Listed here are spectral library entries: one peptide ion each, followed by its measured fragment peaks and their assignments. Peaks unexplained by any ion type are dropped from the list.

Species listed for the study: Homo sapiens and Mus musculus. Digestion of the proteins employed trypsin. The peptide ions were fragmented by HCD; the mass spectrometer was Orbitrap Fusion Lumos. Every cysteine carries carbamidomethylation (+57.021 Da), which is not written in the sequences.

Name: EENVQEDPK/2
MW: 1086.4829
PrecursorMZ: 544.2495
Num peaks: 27
147.113 6 y1
186.124 10 int NV-CO
213.087 9 int DP
214.118 2 int NV
226.155 10 y2-H2O
228.134 3 int VQ
231.098 16 a2
241.082 25 b2-H2O
244.166 100 y2
259.092 12 b2
341.182 3 y3-H2O
342.178 3 int NVQ
355.125 63 b3-H2O
359.192 9 y3
373.135 22 b3
454.193 19 b4-H2O
470.225 5 y4-H2O
472.203 6 b4
488.235 19 y4
598.283 12 y5-H2O
599.267 13 y5-NH3
616.293 65 y5
711.296 3 b6-H2O
715.361 15 y6
812.374 4 y7-NH3
829.403 38 y7
958.446 6 y8
Match probability: 99%

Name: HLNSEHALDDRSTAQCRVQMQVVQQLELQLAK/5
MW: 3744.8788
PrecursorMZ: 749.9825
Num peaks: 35
147.113 8 y1
200.139 16 y2-H2O
218.150 9 y2
223.155 9 a2
228.134 16 int LN
242.150 4 int QL
243.134 4 int LE
251.151 19 b2
257.125 5 int QQ
331.235 9 y3
359.668 16 b6²⁺
395.186 6 b7²⁺
459.293 8 y4
509.242 5 b9²⁺
526.809 10 y9-H2O²⁺
572.377 22 y5
581.269 8 b5
701.420 40 y6
740.355 4 b19³⁺
784.031 13 b20³⁺
814.504 41 y7
826.717 65 b21³⁺
859.740 100 b22³⁺
892.763 51 b23³⁺
910.479 4 y23³⁺
925.537 14 y8-NH3
935.449 21 b24³⁺
942.561 35 y8
978.136 14 b25³⁺
1010.193 6 y26³⁺
1017.477 7 b9
1053.596 23 y9-NH3
1070.621 34 y9
1114.502 4 b10-H2O
1169.690 6 y10
Match probability: 99%